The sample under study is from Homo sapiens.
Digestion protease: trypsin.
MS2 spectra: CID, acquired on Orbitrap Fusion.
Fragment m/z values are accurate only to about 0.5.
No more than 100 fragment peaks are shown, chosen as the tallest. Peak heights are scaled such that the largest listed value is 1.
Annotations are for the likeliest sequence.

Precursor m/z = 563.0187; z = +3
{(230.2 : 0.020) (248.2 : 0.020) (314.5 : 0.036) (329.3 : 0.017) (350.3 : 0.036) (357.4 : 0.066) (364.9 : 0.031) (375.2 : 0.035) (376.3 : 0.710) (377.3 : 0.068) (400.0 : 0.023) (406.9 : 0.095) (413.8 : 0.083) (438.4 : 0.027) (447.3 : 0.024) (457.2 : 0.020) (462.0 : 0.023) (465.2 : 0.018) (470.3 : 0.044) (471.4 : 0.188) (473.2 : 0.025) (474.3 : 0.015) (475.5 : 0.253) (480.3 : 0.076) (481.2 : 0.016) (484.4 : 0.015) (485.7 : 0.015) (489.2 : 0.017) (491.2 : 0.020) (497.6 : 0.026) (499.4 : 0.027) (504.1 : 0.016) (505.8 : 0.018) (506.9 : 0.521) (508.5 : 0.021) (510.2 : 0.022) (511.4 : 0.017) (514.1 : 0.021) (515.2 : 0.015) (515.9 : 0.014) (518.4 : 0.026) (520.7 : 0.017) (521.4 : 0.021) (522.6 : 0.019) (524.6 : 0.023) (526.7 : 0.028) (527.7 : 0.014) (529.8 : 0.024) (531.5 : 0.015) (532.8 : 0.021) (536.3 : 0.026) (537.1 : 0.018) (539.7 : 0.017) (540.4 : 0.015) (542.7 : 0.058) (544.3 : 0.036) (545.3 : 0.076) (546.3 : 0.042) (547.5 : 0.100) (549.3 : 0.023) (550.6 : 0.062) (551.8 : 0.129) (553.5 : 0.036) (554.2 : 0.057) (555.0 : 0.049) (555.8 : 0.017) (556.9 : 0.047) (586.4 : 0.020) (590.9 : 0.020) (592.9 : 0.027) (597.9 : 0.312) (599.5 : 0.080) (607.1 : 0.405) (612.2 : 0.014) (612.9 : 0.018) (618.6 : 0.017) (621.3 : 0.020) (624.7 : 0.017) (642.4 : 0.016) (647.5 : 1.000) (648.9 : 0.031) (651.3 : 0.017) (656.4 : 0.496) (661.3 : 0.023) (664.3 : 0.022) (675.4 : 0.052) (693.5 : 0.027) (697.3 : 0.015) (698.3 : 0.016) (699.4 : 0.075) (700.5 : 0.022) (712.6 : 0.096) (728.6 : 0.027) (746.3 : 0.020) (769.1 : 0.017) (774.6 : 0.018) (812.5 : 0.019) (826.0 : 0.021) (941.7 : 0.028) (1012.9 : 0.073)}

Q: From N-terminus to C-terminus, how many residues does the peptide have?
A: 11 residues in total.

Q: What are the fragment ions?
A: 376.3 [y1], 475.5 [y2], 675.4 [y4], 438.4 [y6^2], 699.4 [b4], 406.9 [b5^2], 941.7 [b6], 471.4 [b6^2], 506.9 [b7^2], 607.1 [b9^2], 656.4 [b10^2], 597.9 [b9-18^2], 647.5 [b10-18^2], 377.3 [y1 M+1], 700.5 [b4 M+1]

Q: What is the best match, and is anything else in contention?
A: (tmt)-VAEK(ac)LEALSVK(tmt) (99%)

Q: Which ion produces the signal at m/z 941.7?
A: The ion b6 accounts for m/z 941.7: the first 6 residues (VAEKLE), charge 1+.

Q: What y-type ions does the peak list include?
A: y1, y2, y4 and y6.

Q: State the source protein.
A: Ran-specific GTPase-activating protein (RANBP1, P43487), residues 180 to 190.